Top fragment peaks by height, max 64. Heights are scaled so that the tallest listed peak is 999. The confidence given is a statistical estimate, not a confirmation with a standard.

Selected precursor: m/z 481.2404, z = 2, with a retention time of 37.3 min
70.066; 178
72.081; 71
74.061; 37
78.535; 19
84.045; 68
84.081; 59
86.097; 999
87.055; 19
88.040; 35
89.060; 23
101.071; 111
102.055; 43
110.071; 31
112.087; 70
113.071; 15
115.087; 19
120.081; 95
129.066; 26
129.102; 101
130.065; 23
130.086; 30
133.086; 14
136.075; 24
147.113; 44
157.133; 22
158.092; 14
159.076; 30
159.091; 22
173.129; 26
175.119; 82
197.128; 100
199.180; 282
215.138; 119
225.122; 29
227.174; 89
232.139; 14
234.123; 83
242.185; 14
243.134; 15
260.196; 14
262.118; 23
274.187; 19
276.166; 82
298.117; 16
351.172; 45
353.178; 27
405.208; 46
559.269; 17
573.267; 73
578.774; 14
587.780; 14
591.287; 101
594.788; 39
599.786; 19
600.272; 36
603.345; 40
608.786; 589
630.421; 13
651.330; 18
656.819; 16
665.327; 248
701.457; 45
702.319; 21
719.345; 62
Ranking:
#1 EIQWETR 0.99
Mass error: -0.3 ppm
Bonds covered: 5 of 6
Source protein: Oxysterol-binding protein-related protein 9 (OSBPL9, Q96SU4)
Protein positions: 706-712
Protein's organism: Homo sapiens
Neutral mass: 960.466 Da
Assignments:
70.066; 178 unassigned
72.081; 71 unassigned
74.061; 37 imm. T
78.535; 19 unassigned
84.045; 68 imm. E-H2O
84.081; 59 unassigned
86.097; 999 imm. L/I
87.055; 19 unassigned
88.040; 35 unassigned
89.060; 23 unassigned
101.071; 111 imm. Q
102.055; 43 a1
110.071; 31 unassigned
112.087; 70 imm. R-NH3
113.071; 15 unassigned
115.087; 19 unassigned
120.081; 95 unassigned
129.066; 26 unassigned
129.102; 101 unassigned
130.065; 23 unassigned
130.086; 30 unassigned
133.086; 14 unassigned
136.075; 24 unassigned
147.113; 44 unassigned
157.133; 22 unassigned
158.092; 14 y1-NH3
159.076; 30 unassigned
159.091; 22 imm. W
173.129; 26 unassigned
175.119; 82 y1
197.128; 100 unassigned
199.180; 282 unassigned
215.138; 119 a2
225.122; 29 b2-H2O
227.174; 89 unassigned
232.139; 14 unassigned
234.123; 83 unassigned
242.185; 14 unassigned
243.134; 15 b2
260.196; 14 unassigned
262.118; 23 unassigned
274.187; 19 unassigned
276.166; 82 y2
298.117; 16 unassigned
351.172; 45 y5-H2O^2+
353.178; 27 b3-H2O
405.208; 46 y3
559.269; 17 unassigned
573.267; 73 unassigned
578.774; 14 unassigned
587.780; 14 unassigned
591.287; 101 y4
594.788; 39 unassigned
599.786; 19 unassigned
600.272; 36 unassigned
603.345; 40 unassigned
608.786; 589 unassigned
630.421; 13 unassigned
651.330; 18 unassigned
656.819; 16 unassigned
665.327; 248 unassigned
701.457; 45 unassigned
702.319; 21 y5-NH3
719.345; 62 y5

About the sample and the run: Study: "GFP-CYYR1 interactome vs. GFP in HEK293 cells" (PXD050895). The sample originates from Homo sapiens. Recorded for this sample: strain: HEK293; material: cell lysate; extract: GFP-Trap affinity pull-down. Proteins were proteolysed with trypsin. The peptide ions were fragmented by HCD; the mass spectrometer was Q Exactive HF-X.